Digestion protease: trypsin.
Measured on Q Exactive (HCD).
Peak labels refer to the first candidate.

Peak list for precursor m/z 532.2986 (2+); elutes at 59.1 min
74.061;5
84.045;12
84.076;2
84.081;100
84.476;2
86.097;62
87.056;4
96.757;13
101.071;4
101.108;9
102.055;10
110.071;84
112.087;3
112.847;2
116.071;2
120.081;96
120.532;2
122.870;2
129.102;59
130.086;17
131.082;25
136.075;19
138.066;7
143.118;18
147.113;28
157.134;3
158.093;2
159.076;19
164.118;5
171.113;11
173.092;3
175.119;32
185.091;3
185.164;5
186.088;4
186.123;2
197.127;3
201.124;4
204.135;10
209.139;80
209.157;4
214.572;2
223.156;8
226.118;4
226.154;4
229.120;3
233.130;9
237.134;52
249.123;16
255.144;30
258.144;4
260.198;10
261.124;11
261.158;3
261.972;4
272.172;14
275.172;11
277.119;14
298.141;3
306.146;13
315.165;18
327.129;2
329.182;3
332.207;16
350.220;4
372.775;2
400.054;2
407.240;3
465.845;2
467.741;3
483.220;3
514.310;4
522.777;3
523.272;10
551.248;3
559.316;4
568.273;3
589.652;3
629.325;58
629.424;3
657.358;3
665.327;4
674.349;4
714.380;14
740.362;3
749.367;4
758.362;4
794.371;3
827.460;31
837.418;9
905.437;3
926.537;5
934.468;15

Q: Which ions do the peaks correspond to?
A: y1+ at 147.11; y2+ at 260.20; y6+ at 657.36; y6++ at 329.18; y7+ at 714.38; y8+ at 827.46; y9+ at 926.54; b2+ at 237.13; b3+ at 350.22; b4+ at 407.24; y1-H2O+ at 129.10; y1-NH3+ at 130.09; b3-H2O+ at 332.21; a2+ at 209.14; E-H2O immonium at 84.05; K-NH3 immonium at 84.08; L/I immonium at 86.10; N immonium at 87.06; K immonium at 101.11; E immonium at 102.06; H immonium at 110.07

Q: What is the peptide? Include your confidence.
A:
  HVIGPNGELK: high

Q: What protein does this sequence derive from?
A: Multidrug resistance-associated protein 1 (TRIADDRAFT_51152, B3SCI9, Trichoplax adhaerens), residues 589 to 598.

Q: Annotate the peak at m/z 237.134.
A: The peak at m/z 237.134 is b2+: the first 2 residues (HV), charge 1+.

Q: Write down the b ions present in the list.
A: b2, b3 and b4.